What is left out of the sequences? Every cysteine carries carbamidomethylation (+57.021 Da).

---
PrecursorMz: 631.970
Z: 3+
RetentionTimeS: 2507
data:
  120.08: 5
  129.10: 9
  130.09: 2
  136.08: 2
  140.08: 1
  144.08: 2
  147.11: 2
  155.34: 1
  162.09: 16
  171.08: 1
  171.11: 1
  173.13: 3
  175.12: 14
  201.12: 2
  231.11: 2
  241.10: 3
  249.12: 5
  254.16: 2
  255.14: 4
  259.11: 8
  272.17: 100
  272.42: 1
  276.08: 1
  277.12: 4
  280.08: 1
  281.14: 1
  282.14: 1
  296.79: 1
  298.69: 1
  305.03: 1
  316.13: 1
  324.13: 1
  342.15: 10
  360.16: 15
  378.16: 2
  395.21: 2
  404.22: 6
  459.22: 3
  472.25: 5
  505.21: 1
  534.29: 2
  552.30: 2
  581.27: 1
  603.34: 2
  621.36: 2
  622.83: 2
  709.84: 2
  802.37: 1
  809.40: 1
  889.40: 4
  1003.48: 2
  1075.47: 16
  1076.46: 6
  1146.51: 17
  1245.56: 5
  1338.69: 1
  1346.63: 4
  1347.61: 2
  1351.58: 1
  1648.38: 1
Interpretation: [Acetyl]-FSTVAGESGSADTVRDPR
Reliability: low
Labelled peaks: 175.12 y1 | 272.17 y2 | 1346.63 y13 | 809.40 y16^2+ | 277.12 b2 | 378.16 b3 | 254.16 y2-18 | 255.14 y2-17 | 259.11 b2-18 | 360.16 b3-18 | 459.22 b4-18 | 162.09 a1 | 249.12 a2 | 171.11 int. VA | 173.13 int. TV-28 | 201.12 int. TV | 472.25 int. DTVR | 120.08 imm(F)

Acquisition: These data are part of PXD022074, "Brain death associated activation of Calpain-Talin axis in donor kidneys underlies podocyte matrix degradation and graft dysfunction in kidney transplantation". The sample material stems from Homo sapiens. The sample: run type: fraction series; material: kidney cortex biopsy, pooled; fraction: gel slice 12. The digesting enzyme was trypsin. These spectra were measured on Q Exactive HF.